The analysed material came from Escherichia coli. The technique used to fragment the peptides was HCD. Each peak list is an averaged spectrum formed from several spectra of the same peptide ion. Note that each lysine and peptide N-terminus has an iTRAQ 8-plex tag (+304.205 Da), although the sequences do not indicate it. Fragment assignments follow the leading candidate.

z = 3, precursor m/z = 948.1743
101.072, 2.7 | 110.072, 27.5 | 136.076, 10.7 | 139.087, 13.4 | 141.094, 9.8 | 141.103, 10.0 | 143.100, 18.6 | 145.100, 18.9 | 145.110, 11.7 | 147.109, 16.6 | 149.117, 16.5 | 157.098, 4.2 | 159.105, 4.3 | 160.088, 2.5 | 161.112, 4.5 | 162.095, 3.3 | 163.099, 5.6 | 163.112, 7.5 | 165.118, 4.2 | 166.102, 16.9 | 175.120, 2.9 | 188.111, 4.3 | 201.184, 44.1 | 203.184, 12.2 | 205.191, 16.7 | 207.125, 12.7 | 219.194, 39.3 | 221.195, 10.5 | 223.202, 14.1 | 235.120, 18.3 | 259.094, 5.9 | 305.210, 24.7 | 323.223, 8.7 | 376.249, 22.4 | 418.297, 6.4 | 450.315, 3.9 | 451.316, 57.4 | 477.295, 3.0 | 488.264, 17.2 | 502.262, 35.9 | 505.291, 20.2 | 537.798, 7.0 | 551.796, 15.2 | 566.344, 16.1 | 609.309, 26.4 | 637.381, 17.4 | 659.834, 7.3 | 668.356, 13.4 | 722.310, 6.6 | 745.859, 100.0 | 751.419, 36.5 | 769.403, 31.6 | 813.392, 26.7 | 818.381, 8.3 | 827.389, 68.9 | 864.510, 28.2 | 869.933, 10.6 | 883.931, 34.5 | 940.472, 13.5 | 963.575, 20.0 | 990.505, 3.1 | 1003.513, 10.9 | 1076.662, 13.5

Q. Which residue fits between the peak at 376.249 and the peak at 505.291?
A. Gap of 129.042 observed, consistent with residue mass 129.043 for glutamate (E).

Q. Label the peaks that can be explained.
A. y1 +K (451.316), y2 +D (566.344), y3 +A (637.381), y4 +N (751.419), y5 +L (864.510), y6 +V (963.575), y7 +I (1076.662), b1 +A (376.249), b2 +E (505.291), b3 +Y (668.356), b4 +T (769.403), b6 +PH (1003.513), b6^2+ (502.262), b7^2+ +V (551.796), b8^2+ +D (609.309), b9^2+ +T (659.834), b11^2+ +GD (745.859), b12^2+ +Y (827.389), b13^2+ +I (883.931), b14^2+ +I (940.472), b12-H2O^2+ (818.381), a2 (477.295), PH-CO internal (207.125), PH internal (235.120), imm. H (110.072), imm. Y (136.076), cleaved tag (305.210)

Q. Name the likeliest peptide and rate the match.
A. {"AEYTPHVDTGDYIIVLNADK": "99%"}